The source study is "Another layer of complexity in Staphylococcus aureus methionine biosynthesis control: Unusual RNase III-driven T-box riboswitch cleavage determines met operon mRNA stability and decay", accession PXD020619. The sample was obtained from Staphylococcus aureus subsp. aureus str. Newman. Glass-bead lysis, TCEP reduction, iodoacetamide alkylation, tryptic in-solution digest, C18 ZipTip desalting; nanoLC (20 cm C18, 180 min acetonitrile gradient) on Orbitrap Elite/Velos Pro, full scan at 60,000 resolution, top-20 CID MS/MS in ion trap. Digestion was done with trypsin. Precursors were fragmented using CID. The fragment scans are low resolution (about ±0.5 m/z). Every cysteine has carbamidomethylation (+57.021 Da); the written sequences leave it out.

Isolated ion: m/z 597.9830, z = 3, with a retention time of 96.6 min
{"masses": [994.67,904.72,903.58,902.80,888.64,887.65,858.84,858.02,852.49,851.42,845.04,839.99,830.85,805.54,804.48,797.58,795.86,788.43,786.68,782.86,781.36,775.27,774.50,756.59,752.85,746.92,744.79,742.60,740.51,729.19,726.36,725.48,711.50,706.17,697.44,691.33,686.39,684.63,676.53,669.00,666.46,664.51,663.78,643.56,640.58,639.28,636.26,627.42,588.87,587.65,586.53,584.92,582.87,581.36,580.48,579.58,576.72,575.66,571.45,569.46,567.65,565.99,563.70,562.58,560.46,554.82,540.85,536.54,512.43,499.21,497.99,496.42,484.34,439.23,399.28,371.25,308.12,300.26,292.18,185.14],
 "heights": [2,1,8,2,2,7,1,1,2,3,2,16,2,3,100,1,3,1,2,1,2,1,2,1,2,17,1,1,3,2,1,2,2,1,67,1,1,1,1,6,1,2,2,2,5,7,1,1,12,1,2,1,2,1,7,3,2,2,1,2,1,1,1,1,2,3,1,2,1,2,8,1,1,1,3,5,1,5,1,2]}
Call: LADVGEVIHFAQAQQR(+10.01), 99%
PTMs: a heavy SILAC label on R16
Molecular formula: C72[13C]6H124N20[15N]4O24
Matched intensity: 60%
Bond coverage: 7 of 15
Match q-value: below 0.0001
Protein's organism: Staphylococcus aureus
Measured neutral mass: 1790.927 Da
Identified fragments: 640.58 y5; 497.99 y8 2+; 669.00 y11 2+; 697.44 y12 2+; 746.92 y13 2+; 839.99 y15 2+; 300.26 b3; 740.51 b14 2+; 804.48 y14 2+ or b15 2+